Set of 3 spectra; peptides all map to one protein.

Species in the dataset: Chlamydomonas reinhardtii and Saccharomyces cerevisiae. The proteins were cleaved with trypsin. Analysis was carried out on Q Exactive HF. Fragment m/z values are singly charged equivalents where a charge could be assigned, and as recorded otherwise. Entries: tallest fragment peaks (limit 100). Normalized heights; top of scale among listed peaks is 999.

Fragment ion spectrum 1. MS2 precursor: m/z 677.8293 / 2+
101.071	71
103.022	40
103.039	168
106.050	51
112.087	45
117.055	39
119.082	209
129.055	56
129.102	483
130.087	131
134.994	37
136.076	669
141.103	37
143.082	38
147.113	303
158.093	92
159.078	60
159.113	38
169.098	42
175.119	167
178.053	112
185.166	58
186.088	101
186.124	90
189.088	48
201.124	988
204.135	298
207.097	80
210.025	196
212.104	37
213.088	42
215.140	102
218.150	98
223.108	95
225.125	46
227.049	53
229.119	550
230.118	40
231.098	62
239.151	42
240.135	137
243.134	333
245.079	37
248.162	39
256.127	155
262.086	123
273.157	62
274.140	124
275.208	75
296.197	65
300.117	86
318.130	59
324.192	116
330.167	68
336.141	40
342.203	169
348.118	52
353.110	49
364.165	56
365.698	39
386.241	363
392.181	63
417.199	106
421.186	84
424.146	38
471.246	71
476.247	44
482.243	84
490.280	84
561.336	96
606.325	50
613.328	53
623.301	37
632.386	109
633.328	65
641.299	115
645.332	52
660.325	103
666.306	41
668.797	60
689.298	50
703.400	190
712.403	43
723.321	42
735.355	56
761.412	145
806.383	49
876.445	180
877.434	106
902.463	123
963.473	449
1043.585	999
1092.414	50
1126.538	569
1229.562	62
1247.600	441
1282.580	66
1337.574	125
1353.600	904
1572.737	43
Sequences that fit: {"DIYSDEASAQKK": "99%"}
Annotated peaks: 147.11 is y1+ +K, 275.21 is y2+ +K, 561.34 is y5+ +SAQ, 761.41 is y7+ +EA, 876.45 is y8+ +D, 963.47 is y9+ +S, 482.24 is y9++, 1126.54 is y10+ +Y, 229.12 is b2+ +DI, 392.18 is b3+ +Y, 129.10 is y1-H2O+, 130.09 is y1-NH3+, 386.24 is y3-NH3+, 201.12 is a2+, 101.07 is immonium Q, 136.08 is immonium Y

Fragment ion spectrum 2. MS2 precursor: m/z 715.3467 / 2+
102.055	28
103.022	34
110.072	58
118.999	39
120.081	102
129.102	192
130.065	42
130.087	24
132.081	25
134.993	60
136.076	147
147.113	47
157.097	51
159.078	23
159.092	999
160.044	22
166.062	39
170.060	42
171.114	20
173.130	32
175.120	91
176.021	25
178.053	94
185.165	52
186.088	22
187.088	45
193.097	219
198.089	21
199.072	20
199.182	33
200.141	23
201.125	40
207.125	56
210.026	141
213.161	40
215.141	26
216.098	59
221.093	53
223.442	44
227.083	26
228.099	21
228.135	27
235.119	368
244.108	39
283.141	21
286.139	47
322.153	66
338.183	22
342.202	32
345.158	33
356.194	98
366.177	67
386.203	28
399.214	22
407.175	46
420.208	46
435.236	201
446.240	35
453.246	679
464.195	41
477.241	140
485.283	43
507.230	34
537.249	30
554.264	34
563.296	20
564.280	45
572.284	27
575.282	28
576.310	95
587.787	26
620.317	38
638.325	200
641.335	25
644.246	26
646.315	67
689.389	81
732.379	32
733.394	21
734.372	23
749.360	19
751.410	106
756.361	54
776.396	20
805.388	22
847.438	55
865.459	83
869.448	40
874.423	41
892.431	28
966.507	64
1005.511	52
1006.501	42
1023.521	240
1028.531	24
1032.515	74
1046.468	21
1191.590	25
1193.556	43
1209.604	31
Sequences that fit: {"GYWGTNLGQPHSL": "99%"}
Annotated peaks: 356.19 is y3+ +HSL, 453.25 is y4+ +P, 638.33 is y6+ +GQ, 751.41 is y7+ +L, 865.46 is y8+ +N, 966.51 is y9+ +T, 1023.52 is y10+ +G, 1209.60 is y11+ +W, 221.09 is b2+ +GY, 407.18 is b3+ +W, 464.20 is b4+ +G, 201.13 is y2-H2O+, 338.18 is y3-H2O+, 435.24 is y4-H2O+, 563.30 is y5-H2O+, 564.28 is y5-NH3+, 620.32 is y6-H2O+, 733.39 is y7-H2O+, 734.37 is y7-NH3+, 847.44 is y8-H2O+, 1005.51 is y10-H2O+, 1006.50 is y10-NH3+, 1191.59 is y11-H2O+, 1193.56 is b11-H2O+, 193.10 is a2+, 159.08 is internal-GT, 171.11 is internal-LG, 186.09 is internal-GQ, 198.09 is internal-TN-H2O, 200.14 is internal-NL-CO, 207.13 is internal-PH-CO, 216.10 is internal-TN, 228.14 is internal-NL, 235.12 is internal-PH, 244.11 is internal-WG, 283.14 is internal-GQP, 322.15 is internal-PHS, 345.16 is internal-WGT, 386.20 is internal-GTNL, 110.07 is immonium H, 136.08 is immonium Y, 159.09 is immonium W

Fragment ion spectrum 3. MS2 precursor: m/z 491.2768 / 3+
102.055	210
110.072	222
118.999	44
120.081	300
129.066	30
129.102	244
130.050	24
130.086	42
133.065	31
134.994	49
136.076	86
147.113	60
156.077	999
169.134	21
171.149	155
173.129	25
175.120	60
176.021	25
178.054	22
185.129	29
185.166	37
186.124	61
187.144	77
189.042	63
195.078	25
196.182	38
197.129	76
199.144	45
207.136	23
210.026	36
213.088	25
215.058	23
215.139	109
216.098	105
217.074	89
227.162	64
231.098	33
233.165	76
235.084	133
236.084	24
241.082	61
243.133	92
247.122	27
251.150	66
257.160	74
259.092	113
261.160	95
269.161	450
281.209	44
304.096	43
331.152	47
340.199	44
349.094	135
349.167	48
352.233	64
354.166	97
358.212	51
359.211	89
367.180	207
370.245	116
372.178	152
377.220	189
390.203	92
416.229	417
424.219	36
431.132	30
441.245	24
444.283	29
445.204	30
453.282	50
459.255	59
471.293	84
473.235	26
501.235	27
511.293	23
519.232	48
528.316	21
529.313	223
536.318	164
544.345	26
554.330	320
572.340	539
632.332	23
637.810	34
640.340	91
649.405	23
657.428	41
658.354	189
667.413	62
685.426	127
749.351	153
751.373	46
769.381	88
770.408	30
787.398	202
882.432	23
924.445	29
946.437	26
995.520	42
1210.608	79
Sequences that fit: {"AGKITTIEEIFLH": "99%"}
Annotated peaks: 156.08 is y1+ +H, 269.16 is y2+ +L, 416.23 is y3+ +F, 529.31 is y4+ +I, 658.35 is y5+ +E, 787.40 is y6+ +E, 129.07 is b2+ +AG, 257.16 is b3+ +K, 370.25 is b4+ +I, 471.29 is b5+ +T, 572.34 is b6+ +T, 685.43 is b7+ +I, 251.15 is y2-H2O+, 640.34 is y5-H2O+, 769.38 is y6-H2O+, 120.08 is b3-H2O++, 352.23 is b4-H2O+, 453.28 is b5-H2O+, 554.33 is b6-H2O+, 667.41 is b7-H2O+, 544.35 is a6+, 657.43 is a7+, 186.12 is internal-GK, 187.14 is internal-IT-CO, 197.13 is internal-IT-H2O, 215.14 is internal-IT, 231.10 is internal-EE-CO, 233.17 is internal-IF-CO, 241.08 is internal-EE-H2O, 243.13 is internal-IE, 259.09 is internal-EE, 261.16 is internal-IF, 354.17 is internal-IEE-H2O, 372.18 is internal-IEE, 390.20 is internal-EIF, 444.28 is internal-KITT, 102.06 is immonium E, 110.07 is immonium H

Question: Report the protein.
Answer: Small ribosomal subunit protein uS5 (RPS2, P25443, Saccharomyces cerevisiae).

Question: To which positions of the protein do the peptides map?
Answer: AGKITTIEEIFLH (47-59), GYWGTNLGQPHSL (142-154), DIYSDEASAQKK (241-252).

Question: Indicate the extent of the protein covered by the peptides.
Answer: 38 of the 254 residues, or 15%.